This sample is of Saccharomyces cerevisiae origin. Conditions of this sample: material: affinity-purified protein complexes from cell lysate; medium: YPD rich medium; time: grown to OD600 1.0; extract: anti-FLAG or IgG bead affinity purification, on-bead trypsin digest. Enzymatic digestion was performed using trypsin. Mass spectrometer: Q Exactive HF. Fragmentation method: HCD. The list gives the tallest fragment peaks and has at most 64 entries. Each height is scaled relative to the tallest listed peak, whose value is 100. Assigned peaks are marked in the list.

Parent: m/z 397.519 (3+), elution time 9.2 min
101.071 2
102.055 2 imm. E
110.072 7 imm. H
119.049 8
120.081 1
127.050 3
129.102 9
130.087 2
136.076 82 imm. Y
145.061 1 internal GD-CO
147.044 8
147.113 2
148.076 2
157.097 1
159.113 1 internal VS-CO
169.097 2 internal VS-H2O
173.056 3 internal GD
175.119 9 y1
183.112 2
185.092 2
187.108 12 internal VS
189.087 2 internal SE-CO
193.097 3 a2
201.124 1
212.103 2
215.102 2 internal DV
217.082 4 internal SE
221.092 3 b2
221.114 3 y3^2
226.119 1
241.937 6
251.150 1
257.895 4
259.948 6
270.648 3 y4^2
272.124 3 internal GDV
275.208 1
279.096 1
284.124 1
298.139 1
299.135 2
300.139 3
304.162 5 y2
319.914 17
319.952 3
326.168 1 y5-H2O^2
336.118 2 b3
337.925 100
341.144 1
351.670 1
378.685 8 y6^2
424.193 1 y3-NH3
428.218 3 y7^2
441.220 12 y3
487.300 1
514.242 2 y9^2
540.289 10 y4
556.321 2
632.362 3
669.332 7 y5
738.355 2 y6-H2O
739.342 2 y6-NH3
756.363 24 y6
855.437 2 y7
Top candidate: YGDVSEVHER [firm, 99%]
Modifications: none | Formula: C50H75N15O19 | Calculated monoisotopic mass: 1189.5364 Da | Bond coverage: 9 of 9 | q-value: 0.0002 | From protein: CTP synthase 1 (URA7, P28274) | Taxon: Saccharomyces cerevisiae | Observed mass: 1189.535 Da | Residues whose order the peaks leave open: none